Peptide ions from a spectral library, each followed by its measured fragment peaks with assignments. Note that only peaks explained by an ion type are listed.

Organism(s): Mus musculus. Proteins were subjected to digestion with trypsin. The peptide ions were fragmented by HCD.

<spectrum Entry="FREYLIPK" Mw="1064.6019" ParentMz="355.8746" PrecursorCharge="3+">
<Mz>101.108 102.055 112.087 120.081 122.587 129.102 130.086 136.076 144.081 147.113 183.149 211.144 226.155 227.139 244.166 287.150 304.177 339.238 405.224 415.207 416.192 433.219 562.298 568.288 578.273 596.282 681.371 691.356 709.366</Mz>
<rel_int>5 4 2 36 3 39 26 42 3 46 5 5 26 4 100 31 19 2 21 1 8 35 2 34 2 37 39 3 26</rel_int>
<assignment>"imm K" "imm E" "imm R-NH3" "imm F" "y2++" "y1-H2O" "y1-NH3" "imm Y" "b2-NH3++" "y1" "int(IP-CO)" "int(IP)" "y2-H2O" "y2-NH3" "y2" "b2-NH3" "b2" "y3-H2O" "a3" "b3-H2O" "b3-NH3" "b3" "int(REYL)" "a4" "b4-H2O" "b4" "a5" "b5-H2O" "b5"</assignment>
</spectrum>
Posterior probability: 99%